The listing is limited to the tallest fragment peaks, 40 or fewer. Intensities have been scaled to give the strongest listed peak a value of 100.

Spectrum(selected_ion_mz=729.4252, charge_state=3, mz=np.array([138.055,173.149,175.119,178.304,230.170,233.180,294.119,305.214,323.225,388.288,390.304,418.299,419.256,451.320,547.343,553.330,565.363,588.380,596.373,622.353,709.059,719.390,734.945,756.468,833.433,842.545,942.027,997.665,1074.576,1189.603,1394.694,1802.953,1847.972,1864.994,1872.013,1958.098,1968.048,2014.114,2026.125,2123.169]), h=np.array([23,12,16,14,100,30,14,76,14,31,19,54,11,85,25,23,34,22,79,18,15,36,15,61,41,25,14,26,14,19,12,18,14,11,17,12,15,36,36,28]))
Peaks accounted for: whole tag 305.214 | a(1) 390.304 | b(1) 418.299 | y(1) 451.320 | b(2) 547.343 | y(2) 565.363 | b(4) 719.390 | b(5) 833.433 | y(3) 997.665 | b(7) 1074.576 | b(8) 1189.603
Proposed peptide: [TMTpro]-LEGDNIQDK[TMTpro]NK[TMTpro]
Reliability: almost certain, 99%
Other contenders: n/a
PTMs: a TMTpro tag on the N-terminus, a TMTpro tag on K9 and a TMTpro tag on K11
Molecular formula: C76[13C]21H163N19[15N]6O30
Calculated monoisotopic mass: 2185.2524 Da
Share of listed intensity explained: 37%
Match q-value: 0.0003
Protein match: Staphylococcal nuclease domain-containing protein 1 (Snd1, Q78PY7)

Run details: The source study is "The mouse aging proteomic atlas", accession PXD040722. The sample derives from Mus musculus. Sample details: strain: C57BL/6J; genotype: wild type; mixed in run: ages 6, 15, 24 and 30 months. Digestion of the proteins employed trypsin. Mass spectrometer used: Orbitrap Fusion Lumos.